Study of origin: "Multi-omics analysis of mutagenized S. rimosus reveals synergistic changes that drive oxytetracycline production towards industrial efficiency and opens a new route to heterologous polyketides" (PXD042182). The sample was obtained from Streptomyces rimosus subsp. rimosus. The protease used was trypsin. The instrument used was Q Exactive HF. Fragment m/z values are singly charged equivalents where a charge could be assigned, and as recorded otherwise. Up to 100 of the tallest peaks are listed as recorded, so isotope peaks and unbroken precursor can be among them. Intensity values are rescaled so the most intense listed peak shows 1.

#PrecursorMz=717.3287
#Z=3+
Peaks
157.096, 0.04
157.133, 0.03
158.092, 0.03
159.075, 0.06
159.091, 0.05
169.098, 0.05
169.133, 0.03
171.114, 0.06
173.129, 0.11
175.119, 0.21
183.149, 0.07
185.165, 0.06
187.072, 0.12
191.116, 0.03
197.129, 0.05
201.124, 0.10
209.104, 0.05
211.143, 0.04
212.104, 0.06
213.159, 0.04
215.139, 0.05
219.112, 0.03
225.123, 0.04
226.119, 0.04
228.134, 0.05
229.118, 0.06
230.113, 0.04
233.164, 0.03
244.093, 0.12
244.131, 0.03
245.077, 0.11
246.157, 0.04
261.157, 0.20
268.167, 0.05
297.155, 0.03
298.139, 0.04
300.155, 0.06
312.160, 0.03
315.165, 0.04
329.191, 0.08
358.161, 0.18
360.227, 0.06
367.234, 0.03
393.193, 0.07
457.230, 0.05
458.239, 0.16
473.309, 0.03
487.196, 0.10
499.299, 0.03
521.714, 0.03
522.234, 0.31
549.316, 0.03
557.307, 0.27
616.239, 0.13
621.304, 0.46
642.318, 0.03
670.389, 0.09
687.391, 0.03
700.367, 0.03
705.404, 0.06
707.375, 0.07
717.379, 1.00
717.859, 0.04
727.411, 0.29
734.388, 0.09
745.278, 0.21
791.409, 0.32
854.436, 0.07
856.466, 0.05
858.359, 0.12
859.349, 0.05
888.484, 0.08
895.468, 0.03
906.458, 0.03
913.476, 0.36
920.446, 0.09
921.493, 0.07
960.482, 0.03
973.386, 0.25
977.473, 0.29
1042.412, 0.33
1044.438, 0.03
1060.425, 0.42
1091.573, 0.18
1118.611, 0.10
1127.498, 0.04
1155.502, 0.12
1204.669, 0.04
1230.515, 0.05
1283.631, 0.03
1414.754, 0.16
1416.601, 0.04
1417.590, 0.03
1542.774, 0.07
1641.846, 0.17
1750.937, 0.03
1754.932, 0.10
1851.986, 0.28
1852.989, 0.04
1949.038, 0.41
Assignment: DAYHEELDSIGEGLVEM(+15.99)AR
Match probability: 0.99
Close rivals: nothing close
Chemical formula: C90H140N24O35S; Theoretical neutral mass: 2148.9634 Da; Share of listed intensity explained: 49%; Bonds covered: 16 of 18; Protein match: Phosphate-specific transport system accessory protein PhoU (SRIMR7_16395, A0ABY3Z0C0); Position in protein: 3-21; Protein's organism: Streptomyces rimosus; Measured neutral mass: 2148.964 Da; Stretches of unproven order: D1-A2, Y3-H4
Annotated peaks: 175.12: y1, 246.16: y2, 393.19: y3, 522.23: y4, 621.30: y5, 734.39: y6, 791.41: y7, 920.45: y8, 977.47: y9, 187.07: b2, 487.20: b4, 616.24: b5, 745.28: b6, 858.36: b7, 973.39: b8, 1060.43: b9, 1416.60: b13, 158.09: y1-NH3, 458.24: y4-CH4SO, 557.31: y5-CH4SO, 670.39: y6-CH4SO, 727.41: y7-CH4SO, 913.48: y9-CH4SO, 1042.41: b9-H2O, 521.71: b9-H2O 2+, 1155.50: b10-H2O, 159.08: a2, 244.09: GEG internal, 300.16: IGE internal, 358.16: ELD internal